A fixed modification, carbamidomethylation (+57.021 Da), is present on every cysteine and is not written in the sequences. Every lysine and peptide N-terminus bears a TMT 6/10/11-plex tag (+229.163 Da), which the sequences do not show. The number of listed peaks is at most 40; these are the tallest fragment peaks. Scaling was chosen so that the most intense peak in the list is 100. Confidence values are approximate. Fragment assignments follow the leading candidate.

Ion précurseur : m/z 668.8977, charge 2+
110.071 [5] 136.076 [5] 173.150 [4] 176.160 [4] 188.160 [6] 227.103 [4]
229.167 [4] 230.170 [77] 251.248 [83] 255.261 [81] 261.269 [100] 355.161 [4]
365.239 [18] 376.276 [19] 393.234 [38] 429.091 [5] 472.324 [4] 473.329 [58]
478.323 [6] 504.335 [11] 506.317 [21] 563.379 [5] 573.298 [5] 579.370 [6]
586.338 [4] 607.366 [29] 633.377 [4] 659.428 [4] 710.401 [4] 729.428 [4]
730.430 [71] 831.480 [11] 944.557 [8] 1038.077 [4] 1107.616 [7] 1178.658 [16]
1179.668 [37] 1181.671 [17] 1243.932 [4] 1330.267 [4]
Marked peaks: 136.076 -> immonium Y | 230.170 -> intact tag | 355.161 -> int PEQ | 365.239 -> a1 | 376.276 -> y1 | 393.234 -> b1 | 478.323 -> a2 | 504.335 -> y2 | 506.317 -> b2 | 579.370 -> a3 | 607.366 -> b3 | 633.377 -> y3 | 730.430 -> y4 | 831.480 -> y5 | 944.557 -> y6
ID: YLTPEQK (prob. 99%)
Elemental formula: C56[13C]8H103N11[15N]2O17
Precursor mass error: +0.3 ppm
Share of listed intensity explained: 41%
Backbone bonds with an ion: 6 of 6
Protein match: Cilia- and flagella-associated protein 43 (MGAL_10B058930, A0A8B6DYY6)
Order taken from the database: none

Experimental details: The sample material stems from Mytilus galloprovincialis. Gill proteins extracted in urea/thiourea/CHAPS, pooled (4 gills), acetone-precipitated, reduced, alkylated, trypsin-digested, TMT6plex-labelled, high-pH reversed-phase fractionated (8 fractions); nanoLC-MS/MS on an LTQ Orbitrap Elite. Sample conditions: run type: fraction series; material: gills; mixed conditions: control, solvent control (acetone) and TDCPP 10 µg/L at 7 and 28 days; extract: high pH reversed-phase peptide fraction; fraction: fraction 4. Peptides were produced with trypsin as the protease. Instrument of acquisition: LTQ Orbitrap Elite.